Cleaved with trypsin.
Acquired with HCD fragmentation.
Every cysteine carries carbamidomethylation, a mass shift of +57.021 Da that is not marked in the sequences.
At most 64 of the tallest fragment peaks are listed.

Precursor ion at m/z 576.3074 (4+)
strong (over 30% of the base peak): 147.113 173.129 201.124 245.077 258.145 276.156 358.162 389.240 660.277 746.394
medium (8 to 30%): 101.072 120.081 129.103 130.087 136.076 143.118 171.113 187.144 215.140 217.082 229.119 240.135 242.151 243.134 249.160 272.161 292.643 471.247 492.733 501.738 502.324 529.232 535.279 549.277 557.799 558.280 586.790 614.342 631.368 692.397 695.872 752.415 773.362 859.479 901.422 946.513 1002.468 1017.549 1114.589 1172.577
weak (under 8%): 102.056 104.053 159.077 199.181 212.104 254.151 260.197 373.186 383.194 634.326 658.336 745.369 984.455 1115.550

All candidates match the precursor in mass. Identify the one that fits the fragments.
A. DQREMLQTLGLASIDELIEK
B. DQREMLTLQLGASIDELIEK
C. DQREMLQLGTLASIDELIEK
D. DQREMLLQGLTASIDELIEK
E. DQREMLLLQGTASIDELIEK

Which one? A, DQREMLQTLGLASIDELIEK.

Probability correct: 0.99
Labelled peaks:
746.394 y6
201.124 internal-SI
358.162 internal-IDE
245.077 internal-DE
147.113 y1
173.129 internal-SI-CO
660.277 b5
276.156 y2
389.240 y3
258.145 y2-H2O
229.119 internal-ID
187.144 internal-TL-CO
631.368 y5
586.790 b10^2
946.513 y8
1172.577 b10
129.103 y1-H2O
773.362 b6
502.324 y4
130.087 y1-NH3
143.118 internal-LG-CO
614.342 y5-NH3
492.733 b8-H2O^2
215.140 internal-TL
859.479 y7
171.113 internal-LG
901.422 b7
501.738 b8^2
471.247 internal-IDEL
272.161 internal-TLG
101.072 imm. Q
529.232 b4
242.151 internal-LQ
1017.549 y9
692.397 y13-H2O^2
549.277 b9-H2O^2
1002.468 b8
558.280 b9^2
243.134 internal-EL
217.082 internal-DE-CO
102.056 imm. E
104.053 imm. M
745.369 a6
1115.550 b9
634.326 b11-H2O^2
254.151 internal-TLG-H2O
159.077 internal-AS
984.455 b8-H2O